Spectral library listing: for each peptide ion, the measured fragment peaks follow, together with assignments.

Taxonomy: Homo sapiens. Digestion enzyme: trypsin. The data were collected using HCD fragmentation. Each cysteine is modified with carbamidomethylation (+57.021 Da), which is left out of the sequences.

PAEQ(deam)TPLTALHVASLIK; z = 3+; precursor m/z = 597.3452
(102.056 8) "imm. E"
(104.054 11)
(110.072 43) "imm. H"
(120.082 17)
(129.103 32) "y1-18"
(130.087 36) "y1-17"
(136.077 53)
(141.103 100) "a2"
(147.082 9)
(147.114 58) "y1"
(155.082 9) "internal-TA-18"
(169.098 93) "b2"
(171.114 7) "internal-VA"
(173.093 21) "internal-TA"
(173.130 8) "internal-SL-28"
(175.120 21)
(183.151 19) "internal-PL-28"
(192.103 76)
(199.109 22) "internal-TP"
(201.088 26) "internal-AE"
(201.125 7) "internal-SL"
(202.088 9)
(211.145 15) "internal-PL"
(213.088 11) "internal-Q(deam)T-18"
(227.104 30)
(231.100 12) "internal-Q(deam)T"
(237.124 59)
(241.083 8) "internal-EQ(deam)-18"
(254.152 7)
(259.095 14) "internal-EQ(deam)"
(260.198 18) "y2"
(265.119 24)
(294.183 13)
(298.142 44) "b3"
(299.178 14)
(312.188 16)
(330.131 12) "internal-AEQ(deam)"
(342.132 11) "internal-EQ(deam)T-18"
(355.163 49)
(360.141 9) "internal-EQ(deam)T"
(384.245 26) "y7(2+)"
(397.209 7)
(405.699 7)
(411.207 15)
(425.265 17)
(427.184 22) "b4"
(431.178 7) "internal-AEQ(deam)T"
(446.727 7)
(454.233 16)
(460.317 12) "y4"
(496.304 28)
(497.314 11)
(502.605 7)
(508.612 10)
(509.276 11)
(510.223 20) "b5-18"
(525.271 19)
(526.835 15) "y10(2+)"
(528.234 23) "b5"
(531.355 26) "y5"
(580.805 12) "b11(2+)"
(581.309 13) "b11(2+) M+1"
(591.341 8) "prec-18(3+)"
(621.377 10)
(622.893 9) "y12-18(2+)"
(630.424 30) "y6"
(631.900 73) "y12(2+)"
(633.394 10)
(640.854 7)
(656.312 13)
(665.859 9) "b13(2+)"
(682.427 20) "y13(2+)"
(682.927 21) "y13(2+) M+1"
(696.421 21)
(700.367 14) "b14-18(2+)"
(709.371 9) "b14(2+)"
(727.355 7)
(746.942 9) "y14(2+)"
(762.409 15)
(767.482 48) "y7"
(797.466 27)
(802.461 8) "y15-18(2+)"
(803.477 12)
(810.386 10)
(811.485 11)
(811.969 10)
(821.406 8) "b8-18"
(828.397 7)
(846.986 9) "y16(2+)"
(847.986 12)
(868.504 28)
(872.494 8)
(880.568 17) "y8"
(910.457 9) "b9"
(951.604 16) "y9"
(985.594 8)
(999.541 19)
(1052.653 25) "y10"
(1070.583 22)
(1262.791 25) "y12"
Confidence: 99%